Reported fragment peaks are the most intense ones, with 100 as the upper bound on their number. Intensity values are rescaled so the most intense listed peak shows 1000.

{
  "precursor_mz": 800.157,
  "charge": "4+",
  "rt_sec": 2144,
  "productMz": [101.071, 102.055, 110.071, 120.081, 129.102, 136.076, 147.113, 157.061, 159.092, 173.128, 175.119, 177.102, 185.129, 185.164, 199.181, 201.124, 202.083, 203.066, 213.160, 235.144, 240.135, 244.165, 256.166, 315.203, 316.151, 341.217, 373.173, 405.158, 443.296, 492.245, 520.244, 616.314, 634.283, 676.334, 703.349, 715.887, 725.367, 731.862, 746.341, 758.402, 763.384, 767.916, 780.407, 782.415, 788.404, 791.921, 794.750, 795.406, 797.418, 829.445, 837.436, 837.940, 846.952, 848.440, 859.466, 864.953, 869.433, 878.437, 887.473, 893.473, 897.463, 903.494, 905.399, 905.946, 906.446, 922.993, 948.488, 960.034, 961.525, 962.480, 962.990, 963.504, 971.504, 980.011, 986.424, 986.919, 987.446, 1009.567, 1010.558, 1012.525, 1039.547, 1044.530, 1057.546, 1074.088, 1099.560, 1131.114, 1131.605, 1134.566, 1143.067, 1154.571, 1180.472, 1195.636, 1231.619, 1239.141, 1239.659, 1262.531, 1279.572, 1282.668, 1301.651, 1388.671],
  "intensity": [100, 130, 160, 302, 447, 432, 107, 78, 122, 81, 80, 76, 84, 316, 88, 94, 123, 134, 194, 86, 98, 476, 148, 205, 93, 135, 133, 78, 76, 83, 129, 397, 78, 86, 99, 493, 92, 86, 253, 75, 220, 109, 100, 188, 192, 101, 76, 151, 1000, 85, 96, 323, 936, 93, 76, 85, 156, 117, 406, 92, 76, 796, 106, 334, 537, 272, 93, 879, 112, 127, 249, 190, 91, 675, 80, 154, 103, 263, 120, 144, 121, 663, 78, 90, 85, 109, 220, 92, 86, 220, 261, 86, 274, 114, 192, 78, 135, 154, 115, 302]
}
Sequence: SDIGFNSSENEVLLVYPDRTEFLEKAPK (99%)
Calculated mass: 3196.5928 Da | Explained intensity: 45% | Species: Akkermansia muciniphila | Precursor neutral mass: 3196.599 Da | Residues whose order the peaks leave open: S1-D2, P17-E24
Peaks accounted for: 102.055: imm E, 120.081: imm F, 129.102: y1-H2O, 136.076: imm Y, 147.113: y1, 185.164: internal VL-CO, 202.083: internal NS, 203.066: b2, 213.160: internal VL, 244.165: y2, 315.203: y3, 316.151: b3, 373.173: b4, 443.296: y4, 492.245: a5, 520.244: b5, 634.283: b6, 715.887: y12++, 797.418: y13++, 837.940: y14-H2O++, 846.952: y14++, 903.494: y15++, 960.034: y16++, 1009.567: y17++, 1074.088: y18++, 1131.114: y19++, 1180.472: b11, 1195.636: y20++, 1239.141: y21++, 1282.668: y22++

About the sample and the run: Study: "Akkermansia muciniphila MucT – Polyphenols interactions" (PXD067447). Sample: Akkermansia muciniphila ATCC BAA-835. Sample conditions: strain: MucT (ATCC BAA-835); material: cells; medium: basal medium; treatment: vehicle control; time: 21 h. Proteins were cut into peptides with trypsin. Acquisition: HCD on Orbitrap Exploris 480.